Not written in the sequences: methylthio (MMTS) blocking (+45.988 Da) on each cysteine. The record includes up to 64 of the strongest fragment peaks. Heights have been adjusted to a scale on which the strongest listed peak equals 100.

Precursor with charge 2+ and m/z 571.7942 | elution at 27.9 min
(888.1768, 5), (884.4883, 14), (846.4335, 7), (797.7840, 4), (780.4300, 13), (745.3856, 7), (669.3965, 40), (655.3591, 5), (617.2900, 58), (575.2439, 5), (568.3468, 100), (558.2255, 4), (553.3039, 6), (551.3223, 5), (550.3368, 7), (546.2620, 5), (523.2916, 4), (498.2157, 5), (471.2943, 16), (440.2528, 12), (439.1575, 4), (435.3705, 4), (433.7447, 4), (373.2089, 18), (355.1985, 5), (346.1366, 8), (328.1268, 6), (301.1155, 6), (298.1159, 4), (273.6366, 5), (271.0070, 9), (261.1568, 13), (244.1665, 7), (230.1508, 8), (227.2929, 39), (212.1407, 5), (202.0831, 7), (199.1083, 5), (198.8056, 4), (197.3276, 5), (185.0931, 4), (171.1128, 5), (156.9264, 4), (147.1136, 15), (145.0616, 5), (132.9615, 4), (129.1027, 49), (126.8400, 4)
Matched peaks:
147.1136	y1 +K
261.1568	y2 +N
471.2943	y4 +PL
568.3468	y5 +P
669.3965	y6 +T
884.4883	y8 +SQ
145.0616	b2 +GS
346.1366	b4 +NS
575.2439	b6 +QT
129.1027	y1-H2O
551.3223	y5-NH3
780.4300	y7-NH3
433.7447	y8-H2O(2+)
328.1268	b4-H2O
171.1128	int. TP-CO
199.1083	int. TP
202.0831	int. SN
Proposed sequence: GSNSQTPPLNK
Reliability: confident, 99%
Modifications: none
Formula: C47H79N15O18
Error: +1.0 ppm
Matched intensity: 54%
Cleavages seen: 8 of 10
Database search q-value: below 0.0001
Measured neutral mass: 1141.574 Da
Residues the ladder does not order: G1-S2, P8-L9

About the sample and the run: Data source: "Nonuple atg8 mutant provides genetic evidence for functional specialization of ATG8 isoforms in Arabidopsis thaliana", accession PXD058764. Sample from Arabidopsis thaliana. Sample details: strain: Col-0; material: seedlings, 7-day-old; extract: streptavidin pull-down of biotinylated proteins, on-bead trypsin digest. For digestion, trypsin was used. Acquired on Orbitrap Exploris 480 with HCD.